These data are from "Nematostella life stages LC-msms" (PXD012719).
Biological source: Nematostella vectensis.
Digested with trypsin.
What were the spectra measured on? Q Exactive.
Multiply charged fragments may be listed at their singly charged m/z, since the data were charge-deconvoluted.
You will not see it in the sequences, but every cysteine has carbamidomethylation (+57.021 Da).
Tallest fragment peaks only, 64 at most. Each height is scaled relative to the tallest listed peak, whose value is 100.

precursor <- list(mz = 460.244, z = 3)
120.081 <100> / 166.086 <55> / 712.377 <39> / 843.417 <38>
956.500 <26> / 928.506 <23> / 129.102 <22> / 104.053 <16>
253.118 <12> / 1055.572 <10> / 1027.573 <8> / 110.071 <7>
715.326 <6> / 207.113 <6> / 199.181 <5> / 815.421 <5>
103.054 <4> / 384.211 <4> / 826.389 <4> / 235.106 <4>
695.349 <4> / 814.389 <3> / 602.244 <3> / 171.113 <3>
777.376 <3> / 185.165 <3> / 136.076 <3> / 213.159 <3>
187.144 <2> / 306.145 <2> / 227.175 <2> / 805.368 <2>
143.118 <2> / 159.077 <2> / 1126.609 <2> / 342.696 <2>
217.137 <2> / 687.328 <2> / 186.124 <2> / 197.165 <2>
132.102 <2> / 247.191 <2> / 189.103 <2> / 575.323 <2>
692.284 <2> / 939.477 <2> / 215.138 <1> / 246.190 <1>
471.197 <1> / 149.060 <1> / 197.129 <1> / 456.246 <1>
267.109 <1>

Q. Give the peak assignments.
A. 120.081 -> F immonium; 166.086 -> y1; 712.377 -> b6; 843.417 -> b7; 956.500 -> b8; 928.506 -> a8; 104.053 -> M immonium; 253.118 -> y2; 1055.572 -> b9; 1027.573 -> a9; 110.071 -> H immonium; 815.421 -> a7; 826.389 -> b7-17; 235.106 -> y2-18; 695.349 -> b6-17; 171.113 -> int(IG); 185.165 -> int(IV-28); 213.159 -> int(IV); 306.145 -> y3-18; 143.118 -> int(IG-28); 159.077 -> int(AS); 1126.609 -> b10; 575.323 -> b5; 939.477 -> b8-17; 471.197 -> int(GFEH); 267.109 -> int(EH)

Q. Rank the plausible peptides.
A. KIGFEHMIVASF (prob. 99%)

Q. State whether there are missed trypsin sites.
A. It contains 1, located after K1.

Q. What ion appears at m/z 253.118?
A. The peak at m/z 253.118 belongs to y2, i.e. the last 2 residues (SF), charge 1+.